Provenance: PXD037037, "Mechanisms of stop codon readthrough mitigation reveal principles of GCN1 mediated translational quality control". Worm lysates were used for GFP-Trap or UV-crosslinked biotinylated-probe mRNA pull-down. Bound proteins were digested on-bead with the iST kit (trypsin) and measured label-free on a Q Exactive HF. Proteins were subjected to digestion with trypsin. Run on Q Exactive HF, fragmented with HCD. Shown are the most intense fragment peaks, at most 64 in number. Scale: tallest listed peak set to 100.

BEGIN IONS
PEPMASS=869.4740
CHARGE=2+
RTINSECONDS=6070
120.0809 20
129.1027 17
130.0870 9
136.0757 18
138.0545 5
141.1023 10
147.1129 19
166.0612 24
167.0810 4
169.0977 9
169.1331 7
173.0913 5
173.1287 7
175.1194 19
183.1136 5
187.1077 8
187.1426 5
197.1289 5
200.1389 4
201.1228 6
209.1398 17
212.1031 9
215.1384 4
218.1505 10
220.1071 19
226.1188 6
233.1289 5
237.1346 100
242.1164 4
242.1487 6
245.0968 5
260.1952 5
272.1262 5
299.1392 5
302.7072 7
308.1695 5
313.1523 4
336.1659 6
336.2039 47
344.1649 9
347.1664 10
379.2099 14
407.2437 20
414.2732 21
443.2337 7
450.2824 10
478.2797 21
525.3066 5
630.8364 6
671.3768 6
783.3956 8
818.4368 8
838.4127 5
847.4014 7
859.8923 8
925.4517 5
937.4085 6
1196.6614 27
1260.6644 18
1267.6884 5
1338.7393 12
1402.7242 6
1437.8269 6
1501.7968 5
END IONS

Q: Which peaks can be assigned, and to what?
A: y1 +K 147.11, y2 +A 218.15, y4 +PV 414.27, y6 +QE 671.38, y7 +F 818.44, y11 1260.66, y11++ 630.84, y13 +AA 1402.72, y14 +V 1501.80, b2 +VH 237.13, b3 +V 336.20, b4 +A 407.24, b5 +A 478.28, y1-H2O 129.10, y1-NH3 130.09, y2-H2O 200.14, y2-NH3 201.12, y5-H2O 525.31, y11-CH4SO 1196.66, y13-CH4SO 1338.74, a2 209.14, a5 450.28, int AP-CO 141.10, int AP 169.10, int PV-CO 169.13, int PV 197.13, int VAA 242.15, int PM[Oxidation] 245.10, int HVA 308.17, int PM[Oxidation]V 344.16, int HVAA 379.21, int PM[Oxidation]VV 443.23, imm(F) 120.08

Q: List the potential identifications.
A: VHVAAPM[Oxidation]VVFQEPVAK
Probability correct: 99%

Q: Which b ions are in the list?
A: b2, b3, b4 and b5.